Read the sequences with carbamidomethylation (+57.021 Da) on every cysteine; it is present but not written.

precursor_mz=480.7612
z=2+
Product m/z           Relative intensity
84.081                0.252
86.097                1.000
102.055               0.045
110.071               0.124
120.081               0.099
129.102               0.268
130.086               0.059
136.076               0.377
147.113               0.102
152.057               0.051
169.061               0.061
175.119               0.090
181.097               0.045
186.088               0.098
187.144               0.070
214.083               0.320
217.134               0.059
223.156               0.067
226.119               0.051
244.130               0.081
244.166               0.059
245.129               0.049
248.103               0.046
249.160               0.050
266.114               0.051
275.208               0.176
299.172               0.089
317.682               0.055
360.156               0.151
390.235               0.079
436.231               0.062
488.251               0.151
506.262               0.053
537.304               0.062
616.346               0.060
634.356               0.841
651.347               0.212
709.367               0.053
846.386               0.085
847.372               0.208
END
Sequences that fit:
- [Acetyl]-NGIINYPK: confident
Chemical formula: C44H69N11O13 | Matched intensity: 62% | Bond coverage: 4 of 7 | Stretches of unproven order: N1-G2, I4-Y6
What each peak is: 84.08 = imm K-NH3; 86.10 = imm L/I; 129.10 = y1-H2O; 130.09 = y1-NH3; 136.08 = imm Y; 147.11 = y1; 186.09 = a2; 214.08 = b2; 244.17 = y2; 299.17 = a3; 317.68 = y5^2; 488.25 = internal-INYP; 634.36 = y5

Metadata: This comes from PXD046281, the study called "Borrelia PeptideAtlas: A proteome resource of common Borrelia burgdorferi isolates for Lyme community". The analysed material came from Borreliella burgdorferi. Sample details: run type: fraction series; strain: B31-5A4; extract: total proteome, high pH reversed-phase fractionation; fraction: fraction 1.